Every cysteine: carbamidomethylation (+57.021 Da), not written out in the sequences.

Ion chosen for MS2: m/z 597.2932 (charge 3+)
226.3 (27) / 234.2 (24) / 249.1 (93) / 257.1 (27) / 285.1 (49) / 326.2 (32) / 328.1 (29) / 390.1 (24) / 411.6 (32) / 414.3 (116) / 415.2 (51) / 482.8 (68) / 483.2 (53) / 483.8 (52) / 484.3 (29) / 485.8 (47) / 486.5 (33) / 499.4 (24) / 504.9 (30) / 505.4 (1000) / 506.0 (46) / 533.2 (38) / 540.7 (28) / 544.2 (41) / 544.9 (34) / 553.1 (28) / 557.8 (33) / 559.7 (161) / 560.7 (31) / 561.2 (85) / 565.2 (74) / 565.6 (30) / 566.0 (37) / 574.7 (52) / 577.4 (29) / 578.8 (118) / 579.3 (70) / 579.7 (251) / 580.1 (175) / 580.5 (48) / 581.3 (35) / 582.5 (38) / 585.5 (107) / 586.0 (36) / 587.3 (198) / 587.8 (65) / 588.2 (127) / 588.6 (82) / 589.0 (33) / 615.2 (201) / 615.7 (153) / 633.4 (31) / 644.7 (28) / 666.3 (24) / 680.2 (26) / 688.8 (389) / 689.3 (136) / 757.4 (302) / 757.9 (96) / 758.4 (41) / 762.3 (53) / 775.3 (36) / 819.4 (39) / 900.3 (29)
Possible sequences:
  IYHFPQNKEENQSR	99%
Mass error: +1.9 ppm; Share of listed intensity explained: 48%; Bond coverage: 7 of 13; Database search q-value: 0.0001; Order taken from the database: P5-K8, E10-N11, Q12-R14
Matched peaks: 249.1 a2, 390.1 y3, 414.3 b3, 505.4 y12^3+, 559.7 y13^3+, 561.2 b4, 579.7 b9^2+, 615.7 y10^2+, 633.4 y5, 688.8 y11^2+, 757.4 y12^2+, 762.3 y6

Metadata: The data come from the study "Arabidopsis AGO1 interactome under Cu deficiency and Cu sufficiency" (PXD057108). The sample under study is from Arabidopsis thaliana. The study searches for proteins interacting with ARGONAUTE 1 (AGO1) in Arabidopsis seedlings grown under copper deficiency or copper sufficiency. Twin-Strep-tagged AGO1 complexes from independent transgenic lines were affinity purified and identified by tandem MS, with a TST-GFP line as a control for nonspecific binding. Proteolysis was carried out with trypsin. The mass spectrometer used was Orbitrap Fusion, with CID as the fragmentation method. Fragments were measured at unit resolution, so match them within 0.5 m/z.